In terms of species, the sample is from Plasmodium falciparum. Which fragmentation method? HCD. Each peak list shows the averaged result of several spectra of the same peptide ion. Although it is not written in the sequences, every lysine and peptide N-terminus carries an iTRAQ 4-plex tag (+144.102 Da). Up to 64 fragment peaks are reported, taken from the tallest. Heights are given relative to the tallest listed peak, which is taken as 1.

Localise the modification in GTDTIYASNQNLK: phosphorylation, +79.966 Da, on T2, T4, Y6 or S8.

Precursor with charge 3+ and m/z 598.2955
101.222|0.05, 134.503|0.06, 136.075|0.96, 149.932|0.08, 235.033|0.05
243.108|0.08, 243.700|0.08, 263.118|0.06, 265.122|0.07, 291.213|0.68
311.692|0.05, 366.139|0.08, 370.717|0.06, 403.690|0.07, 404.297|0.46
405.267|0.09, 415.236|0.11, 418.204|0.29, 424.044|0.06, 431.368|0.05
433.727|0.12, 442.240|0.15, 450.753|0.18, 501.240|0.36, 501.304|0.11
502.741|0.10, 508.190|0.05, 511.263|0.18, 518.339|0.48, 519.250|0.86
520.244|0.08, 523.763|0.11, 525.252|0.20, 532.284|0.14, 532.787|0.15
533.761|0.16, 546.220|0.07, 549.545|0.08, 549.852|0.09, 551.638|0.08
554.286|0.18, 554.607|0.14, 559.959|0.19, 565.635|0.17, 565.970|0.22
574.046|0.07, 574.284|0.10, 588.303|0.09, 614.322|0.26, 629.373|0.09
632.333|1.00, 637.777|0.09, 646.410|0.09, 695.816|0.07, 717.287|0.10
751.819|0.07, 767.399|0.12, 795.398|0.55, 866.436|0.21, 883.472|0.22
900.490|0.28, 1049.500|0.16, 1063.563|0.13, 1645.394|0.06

b6 at 795.398 and b7 at 866.436 can be explained by S8 but not by Y6. The evidence from b4 at 519.250, b5 at 632.333 and b6 at 795.398 fits S8 and not T4. b4 at 519.250, b5 at 632.333 and b6 at 795.398 can be explained by S8 but not by T2. The modification resides on S8; written in full, GTDTIYAS[Phospho]NQNLK.

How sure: 0.99
Matched peaks: 291.21 y1 | 404.30 y2 | 518.34 y3 | 418.20 b3 | 519.25 b4 | 632.33 b5 | 795.40 b6 | 866.44 b7 | 629.37 y4-NH3 | 415.24 y6-H3PO4^2+ | 900.49 y7-H3PO4 | 450.75 y7-H3PO4^2+ | 1063.56 y8-H3PO4 | 532.28 y8-H3PO4^2+ | 501.24 b4-H2O | 614.32 b5-H2O | 1049.50 b9-H3PO4 | 767.40 a6 | 565.64 p-H3PO4^3+ | 243.11 int. NQ | 136.08 immonium Y | 532.79 y8-H3PO4^2+ iso1 | 565.97 p-H3PO4^3+ iso1